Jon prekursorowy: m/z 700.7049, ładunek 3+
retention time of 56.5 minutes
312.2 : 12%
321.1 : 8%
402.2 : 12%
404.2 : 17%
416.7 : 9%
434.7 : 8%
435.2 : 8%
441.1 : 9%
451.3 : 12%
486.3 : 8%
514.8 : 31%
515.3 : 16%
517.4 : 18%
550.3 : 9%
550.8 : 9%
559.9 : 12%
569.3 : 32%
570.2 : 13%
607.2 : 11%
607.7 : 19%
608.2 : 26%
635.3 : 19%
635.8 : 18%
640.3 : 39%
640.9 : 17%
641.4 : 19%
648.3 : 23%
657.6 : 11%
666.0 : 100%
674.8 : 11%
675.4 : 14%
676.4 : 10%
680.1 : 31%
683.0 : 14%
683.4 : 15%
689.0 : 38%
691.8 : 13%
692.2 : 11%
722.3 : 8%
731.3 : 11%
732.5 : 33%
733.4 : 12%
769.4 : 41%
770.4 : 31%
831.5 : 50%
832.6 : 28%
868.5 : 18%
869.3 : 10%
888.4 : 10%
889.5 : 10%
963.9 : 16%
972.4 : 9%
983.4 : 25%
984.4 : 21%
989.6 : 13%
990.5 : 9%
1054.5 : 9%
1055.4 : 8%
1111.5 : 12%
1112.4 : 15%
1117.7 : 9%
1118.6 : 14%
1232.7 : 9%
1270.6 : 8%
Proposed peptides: {"(+304.21)-VIGTGVGTGADVEAGAEHR": 0.99}
Formula: C82[13C]7H147N25[15N]2O31; Monoisotopic mass: 2099.0932 Da; Explained intensity: 45%; Bond coverage: 15 of 18; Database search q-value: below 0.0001; Taxon: Streptomyces formicae; Precursor neutral mass: 2099.093 Da
Explained peaks: 312.2 y2 | 321.1 y6(2+) | 404.2 b1 | 434.7 y8(2+) | 441.1 y3 | 514.8 b9-H2O(2+) | 517.4 b2 | 550.3 b10-H2O(2+) | 569.3 y5 | 570.2 y5 isotope | 635.3 y13(2+) | 640.3 y6 | 675.4 b4 | 732.5 b5 | 733.4 b5 isotope | 769.4 y7 | 831.5 b6 | 832.6 b6 isotope | 868.5 y8 | 869.3 y8 isotope | 888.4 b7 | 983.4 y9 | 989.6 b8 | 990.5 b8 isotope | 1054.5 y10 | 1111.5 y11 | 1117.7 b10 | 1232.7 b11

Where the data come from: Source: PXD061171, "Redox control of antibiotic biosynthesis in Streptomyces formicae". This sample is of Streptomyces formicae origin. Recorded for this sample: material: whole-cell biomass; medium: SFM agar; time: 5 days growth. Digestion was done with trypsin. Instrument used: Orbitrap Eclipse. Fragmentation used: CID. Fragment masses are of low resolution, good to about 0.5 m/z.